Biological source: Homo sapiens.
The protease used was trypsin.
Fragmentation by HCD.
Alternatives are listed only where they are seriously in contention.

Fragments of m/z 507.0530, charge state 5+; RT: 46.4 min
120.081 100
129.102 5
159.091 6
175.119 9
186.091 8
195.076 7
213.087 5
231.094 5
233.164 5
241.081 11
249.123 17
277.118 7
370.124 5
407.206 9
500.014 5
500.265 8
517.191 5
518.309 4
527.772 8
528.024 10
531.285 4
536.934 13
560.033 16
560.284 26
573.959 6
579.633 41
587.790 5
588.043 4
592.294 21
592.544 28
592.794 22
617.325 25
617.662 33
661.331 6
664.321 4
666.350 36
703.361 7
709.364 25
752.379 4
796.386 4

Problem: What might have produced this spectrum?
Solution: FEEEFIKMRMERLQAWMTR
P(correct): 0.99
Next best: none in contention

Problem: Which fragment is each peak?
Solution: 120.081 imm F; 159.091 imm W; 175.119 y1; 249.123 a2; 277.118 b2; 407.206 y3; 517.191 b4-H2O; 531.285 y8^2; 536.934 y12^3; 579.633 y13^3; 617.325 y14^3; 617.662 y14^3 13C; 661.331 y10^2; 664.321 y5; 666.350 y15^3; 709.364 y16^3; 752.379 y17^3; 796.386 y12-NH3^2

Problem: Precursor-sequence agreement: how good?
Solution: theoretical_mz=507.0529; error=+0.1 ppm.

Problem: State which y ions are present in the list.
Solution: y1, y3, y5, y8, y10, y12, y13, y14, y15, y16 and y17.

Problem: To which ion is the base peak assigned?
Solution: The peak at m/z 120.081 is imm F: the immonium ion of phenylalanine.

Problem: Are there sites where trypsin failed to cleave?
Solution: Uncut after K7, R9 and R12; total 3.